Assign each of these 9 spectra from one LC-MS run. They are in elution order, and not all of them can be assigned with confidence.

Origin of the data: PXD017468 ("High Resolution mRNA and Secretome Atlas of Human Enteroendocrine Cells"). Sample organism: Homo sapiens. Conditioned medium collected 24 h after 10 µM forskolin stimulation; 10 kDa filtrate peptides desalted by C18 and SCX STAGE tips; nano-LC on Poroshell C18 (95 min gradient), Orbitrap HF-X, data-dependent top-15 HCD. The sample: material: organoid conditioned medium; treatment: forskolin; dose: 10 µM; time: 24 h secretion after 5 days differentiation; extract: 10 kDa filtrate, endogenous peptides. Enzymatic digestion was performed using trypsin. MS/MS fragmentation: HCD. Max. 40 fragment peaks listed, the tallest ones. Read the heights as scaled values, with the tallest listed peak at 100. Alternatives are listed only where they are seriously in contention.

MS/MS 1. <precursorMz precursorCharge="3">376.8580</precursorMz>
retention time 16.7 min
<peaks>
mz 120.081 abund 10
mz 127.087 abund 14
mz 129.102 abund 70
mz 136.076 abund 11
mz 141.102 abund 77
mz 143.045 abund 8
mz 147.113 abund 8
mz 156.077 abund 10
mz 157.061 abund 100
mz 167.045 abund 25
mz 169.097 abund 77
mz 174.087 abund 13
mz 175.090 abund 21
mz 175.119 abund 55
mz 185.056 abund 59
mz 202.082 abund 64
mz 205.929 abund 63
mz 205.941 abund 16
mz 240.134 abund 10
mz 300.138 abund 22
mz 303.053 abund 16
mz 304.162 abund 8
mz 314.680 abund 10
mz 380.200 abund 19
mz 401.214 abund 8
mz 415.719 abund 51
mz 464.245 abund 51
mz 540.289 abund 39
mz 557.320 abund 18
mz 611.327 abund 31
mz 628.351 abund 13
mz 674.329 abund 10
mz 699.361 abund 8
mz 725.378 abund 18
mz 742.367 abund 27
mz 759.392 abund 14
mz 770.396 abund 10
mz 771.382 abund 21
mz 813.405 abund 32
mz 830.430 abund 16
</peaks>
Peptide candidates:
1) SNPAMAPRER, 99%
Peak identities: 141.102 int. PA-CO, 169.097 int. PA, 174.087 a2, 175.119 y1, 185.056 b2-NH3, 202.082 b2, 300.138 int. PAM, 304.162 y2, 314.680 y5^2, 380.200 y6^2, 415.719 y7^2, 464.245 y8^2, 540.289 y4-NH3, 557.320 y4, 611.327 y5-NH3, 628.351 y5, 742.367 y6-NH3, 759.392 y6, 813.405 y7-NH3, 830.430 y7

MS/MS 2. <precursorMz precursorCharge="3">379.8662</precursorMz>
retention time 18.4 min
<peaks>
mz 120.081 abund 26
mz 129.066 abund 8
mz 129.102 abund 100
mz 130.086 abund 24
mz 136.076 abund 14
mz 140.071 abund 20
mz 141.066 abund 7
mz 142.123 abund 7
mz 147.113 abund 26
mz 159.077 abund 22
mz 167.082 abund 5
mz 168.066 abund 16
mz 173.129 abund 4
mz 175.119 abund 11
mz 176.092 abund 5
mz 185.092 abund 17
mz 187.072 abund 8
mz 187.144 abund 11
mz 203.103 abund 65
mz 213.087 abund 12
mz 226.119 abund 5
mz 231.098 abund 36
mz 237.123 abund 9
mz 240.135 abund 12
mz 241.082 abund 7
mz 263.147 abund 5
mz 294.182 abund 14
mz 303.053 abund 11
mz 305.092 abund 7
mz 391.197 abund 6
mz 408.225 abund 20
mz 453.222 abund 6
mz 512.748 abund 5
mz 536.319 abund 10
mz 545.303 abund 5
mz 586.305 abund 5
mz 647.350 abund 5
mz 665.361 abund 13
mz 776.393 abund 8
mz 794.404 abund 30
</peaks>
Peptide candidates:
1) ITEEEKNFK, 99%
Peak identities: 120.081 immonium F, 129.102 y1-H2O, 130.086 y1-NH3, 147.113 y1, 187.144 a2, 294.182 y2, 391.197 y3-NH3, 408.225 y3, 453.222 y7-H2O^2, 512.748 y8^2, 536.319 y4, 647.350 y5-H2O, 665.361 y5, 776.393 y6-H2O, 794.404 y6

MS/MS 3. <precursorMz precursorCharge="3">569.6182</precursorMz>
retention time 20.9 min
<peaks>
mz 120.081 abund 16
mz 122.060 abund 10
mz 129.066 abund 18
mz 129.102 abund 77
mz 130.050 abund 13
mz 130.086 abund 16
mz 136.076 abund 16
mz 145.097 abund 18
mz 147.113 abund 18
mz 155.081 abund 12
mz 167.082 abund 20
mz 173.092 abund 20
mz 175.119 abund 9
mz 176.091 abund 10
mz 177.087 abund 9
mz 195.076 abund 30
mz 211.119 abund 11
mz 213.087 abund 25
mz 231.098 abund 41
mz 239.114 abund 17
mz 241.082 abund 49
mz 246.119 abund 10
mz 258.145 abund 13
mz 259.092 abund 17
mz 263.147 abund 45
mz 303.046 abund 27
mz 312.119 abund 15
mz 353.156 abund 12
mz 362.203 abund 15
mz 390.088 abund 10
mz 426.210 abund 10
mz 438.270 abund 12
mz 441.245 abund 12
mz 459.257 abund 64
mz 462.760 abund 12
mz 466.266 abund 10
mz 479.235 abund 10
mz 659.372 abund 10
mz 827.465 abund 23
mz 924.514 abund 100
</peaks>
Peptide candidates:
1) EEATNTHPPASLPSQK, 90%
Peak identities: 129.102 y1-H2O, 130.086 y1-NH3, 147.113 y1, 173.092 y3-NH3^2, 211.119 int. TH-CO, 231.098 a2, 239.114 int. TH, 241.082 b2-H2O, 258.145 y2-NH3, 259.092 b2, 312.119 b3-H2O, 353.156 int. NTH, 362.203 y3, 441.245 y4-H2O, 459.257 y4, 462.760 y9^2, 466.266 int. PPASL, 659.372 y6, 827.465 y8, 924.514 y9

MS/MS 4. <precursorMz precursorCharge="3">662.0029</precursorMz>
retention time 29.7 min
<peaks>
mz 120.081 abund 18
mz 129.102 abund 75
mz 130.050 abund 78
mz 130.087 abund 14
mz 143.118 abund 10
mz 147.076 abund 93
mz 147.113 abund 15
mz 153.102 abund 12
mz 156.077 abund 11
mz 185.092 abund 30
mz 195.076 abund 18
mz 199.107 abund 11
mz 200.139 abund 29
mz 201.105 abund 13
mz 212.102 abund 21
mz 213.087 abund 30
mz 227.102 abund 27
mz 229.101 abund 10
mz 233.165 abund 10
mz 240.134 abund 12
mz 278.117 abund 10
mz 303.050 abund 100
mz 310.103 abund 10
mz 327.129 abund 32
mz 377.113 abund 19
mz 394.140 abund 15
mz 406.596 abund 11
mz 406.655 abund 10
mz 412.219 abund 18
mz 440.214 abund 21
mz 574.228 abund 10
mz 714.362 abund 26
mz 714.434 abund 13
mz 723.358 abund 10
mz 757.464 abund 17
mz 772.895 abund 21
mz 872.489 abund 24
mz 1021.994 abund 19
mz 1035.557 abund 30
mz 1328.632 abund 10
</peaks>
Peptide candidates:
1) DPNIVGSEHYDVARGVQK, 90%
Peak identities: 129.102 y1-H2O, 130.087 y1-NH3, 147.113 y1, 185.092 a2, 195.076 b2-H2O, 213.087 b2, 310.103 b3-NH3, 327.129 b3, 412.219 a4, 440.214 b4, 714.362 y13-H2O^2, 723.358 y13^2, 757.464 y7, 772.895 y14^2, 872.489 y8, 1035.557 y9

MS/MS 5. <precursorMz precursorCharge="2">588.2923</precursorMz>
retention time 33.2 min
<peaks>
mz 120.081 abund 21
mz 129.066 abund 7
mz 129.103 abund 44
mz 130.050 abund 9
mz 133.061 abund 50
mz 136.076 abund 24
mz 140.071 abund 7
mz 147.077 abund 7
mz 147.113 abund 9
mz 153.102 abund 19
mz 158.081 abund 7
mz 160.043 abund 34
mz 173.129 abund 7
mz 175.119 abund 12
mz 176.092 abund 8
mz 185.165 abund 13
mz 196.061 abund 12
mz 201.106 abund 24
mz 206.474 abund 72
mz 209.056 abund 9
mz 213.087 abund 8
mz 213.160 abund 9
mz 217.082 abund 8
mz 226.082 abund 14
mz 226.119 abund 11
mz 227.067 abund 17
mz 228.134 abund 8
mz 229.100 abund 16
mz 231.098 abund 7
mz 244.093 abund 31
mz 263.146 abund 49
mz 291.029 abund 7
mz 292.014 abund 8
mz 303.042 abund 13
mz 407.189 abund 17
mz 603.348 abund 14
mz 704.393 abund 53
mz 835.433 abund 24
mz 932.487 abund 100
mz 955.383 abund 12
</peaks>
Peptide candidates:
1) DQPMTEIVSR, 99%
Peak identities: 175.119 y1, 226.082 b2-H2O, 227.067 b2-NH3, 244.093 b2, 603.348 y5, 704.393 y6, 835.433 y7, 932.487 y8

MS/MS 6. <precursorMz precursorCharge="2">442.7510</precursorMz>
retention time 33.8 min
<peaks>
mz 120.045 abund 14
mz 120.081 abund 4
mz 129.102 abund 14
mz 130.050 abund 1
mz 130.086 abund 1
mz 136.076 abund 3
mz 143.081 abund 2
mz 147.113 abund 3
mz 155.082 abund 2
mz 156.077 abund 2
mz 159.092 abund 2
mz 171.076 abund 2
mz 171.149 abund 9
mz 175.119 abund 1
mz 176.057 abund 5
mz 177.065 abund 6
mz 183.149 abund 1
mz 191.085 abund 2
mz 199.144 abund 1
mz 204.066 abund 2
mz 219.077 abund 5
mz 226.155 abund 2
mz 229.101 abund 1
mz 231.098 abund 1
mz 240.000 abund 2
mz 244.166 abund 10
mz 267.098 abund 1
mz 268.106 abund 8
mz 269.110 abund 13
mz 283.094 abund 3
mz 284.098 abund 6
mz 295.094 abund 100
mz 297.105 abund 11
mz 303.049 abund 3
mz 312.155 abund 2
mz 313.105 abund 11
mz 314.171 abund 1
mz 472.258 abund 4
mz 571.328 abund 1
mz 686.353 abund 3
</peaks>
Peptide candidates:
1) VVDVPMPK, 80%
2) none of these, 20%
Peak identities: 129.102 y1-H2O, 130.086 y1-NH3, 147.113 y1, 171.149 a2, 199.144 b2, 226.155 y2-H2O, 244.166 y2, 314.171 b3, 472.258 y4, 571.328 y5, 686.353 y6

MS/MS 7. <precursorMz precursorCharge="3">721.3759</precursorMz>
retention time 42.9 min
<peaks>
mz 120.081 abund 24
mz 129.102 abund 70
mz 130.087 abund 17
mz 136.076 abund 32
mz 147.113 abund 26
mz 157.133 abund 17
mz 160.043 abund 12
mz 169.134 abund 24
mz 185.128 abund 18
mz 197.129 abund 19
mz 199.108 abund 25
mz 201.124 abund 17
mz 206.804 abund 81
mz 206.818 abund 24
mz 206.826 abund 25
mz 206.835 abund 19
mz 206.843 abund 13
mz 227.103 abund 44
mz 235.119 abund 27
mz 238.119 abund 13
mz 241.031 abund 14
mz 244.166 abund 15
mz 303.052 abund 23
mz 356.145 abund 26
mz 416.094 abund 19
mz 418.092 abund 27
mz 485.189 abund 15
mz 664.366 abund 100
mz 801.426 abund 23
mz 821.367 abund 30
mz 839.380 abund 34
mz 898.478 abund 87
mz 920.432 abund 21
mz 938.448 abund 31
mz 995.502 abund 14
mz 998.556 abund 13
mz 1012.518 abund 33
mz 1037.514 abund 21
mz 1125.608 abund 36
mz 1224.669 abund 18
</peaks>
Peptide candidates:
1) VPEEEGPTVVLNPHPSLGYK, 90%
Peak identities: 129.102 y1-H2O, 130.087 y1-NH3, 136.076 immonium Y, 147.113 y1, 169.134 a2, 197.129 b2, 199.108 int. PT, 201.124 int. TV, 227.103 int. PE, 235.119 int. PH, 356.145 int. PEE, 485.189 int. PEEE, 664.366 y6, 801.426 y7, 821.367 b8-H2O, 839.380 b8, 898.478 y8, 920.432 b9-H2O, 938.448 b9, 995.502 y9-NH3, 1012.518 y9, 1037.514 b10, 1125.608 y10, 1224.669 y11

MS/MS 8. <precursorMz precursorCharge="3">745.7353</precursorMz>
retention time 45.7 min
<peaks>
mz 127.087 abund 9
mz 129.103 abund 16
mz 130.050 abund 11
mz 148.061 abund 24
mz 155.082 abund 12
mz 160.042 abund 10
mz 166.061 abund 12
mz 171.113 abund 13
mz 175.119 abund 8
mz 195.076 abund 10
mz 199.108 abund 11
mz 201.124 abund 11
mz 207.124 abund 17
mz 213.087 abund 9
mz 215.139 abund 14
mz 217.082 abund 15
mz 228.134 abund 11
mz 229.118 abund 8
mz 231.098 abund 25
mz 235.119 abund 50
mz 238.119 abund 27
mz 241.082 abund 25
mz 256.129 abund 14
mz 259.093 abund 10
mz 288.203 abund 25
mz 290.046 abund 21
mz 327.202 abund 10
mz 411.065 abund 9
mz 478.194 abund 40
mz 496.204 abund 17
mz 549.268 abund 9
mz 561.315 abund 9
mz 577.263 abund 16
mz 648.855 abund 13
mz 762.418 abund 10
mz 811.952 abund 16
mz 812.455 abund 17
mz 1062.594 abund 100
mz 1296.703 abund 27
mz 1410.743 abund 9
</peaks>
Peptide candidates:
1) EEGPTVVLNPHPSLGYKEIR, 90%
Peak identities: 175.119 y1, 231.098 a2, 238.119 int. GPT-H2O, 241.082 b2-H2O, 256.129 int. GPT, 259.093 b2, 288.203 y2, 327.202 int. VLN, 496.204 b5-H2O, 648.855 y11^2, 762.418 y13^2, 811.952 y14^2, 812.455 y14^2+i, 1062.594 y9, 1296.703 y11, 1410.743 y12

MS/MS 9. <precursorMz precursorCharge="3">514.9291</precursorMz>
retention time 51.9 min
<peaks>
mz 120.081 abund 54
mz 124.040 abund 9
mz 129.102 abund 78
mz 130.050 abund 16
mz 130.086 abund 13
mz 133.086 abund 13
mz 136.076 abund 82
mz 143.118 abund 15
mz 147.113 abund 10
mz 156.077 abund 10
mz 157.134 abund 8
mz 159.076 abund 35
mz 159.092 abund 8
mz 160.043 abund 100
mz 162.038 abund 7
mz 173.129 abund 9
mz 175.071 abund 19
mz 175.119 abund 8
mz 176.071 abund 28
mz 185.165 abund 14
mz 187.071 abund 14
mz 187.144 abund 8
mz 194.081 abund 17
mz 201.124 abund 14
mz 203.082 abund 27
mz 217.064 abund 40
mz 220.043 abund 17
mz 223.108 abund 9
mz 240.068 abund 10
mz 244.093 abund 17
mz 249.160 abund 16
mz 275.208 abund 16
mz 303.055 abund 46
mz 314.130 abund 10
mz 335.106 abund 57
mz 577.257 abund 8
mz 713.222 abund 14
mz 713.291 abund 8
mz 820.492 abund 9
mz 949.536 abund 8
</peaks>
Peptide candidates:
1) DSYLDEGFLLDKK, 80%
2) none of these, 20%
Peak identities: 120.081 immonium F, 129.102 y1-H2O, 130.086 y1-NH3, 136.076 immonium Y, 147.113 y1, 175.071 a2, 275.208 y2, 820.492 y7, 949.536 y8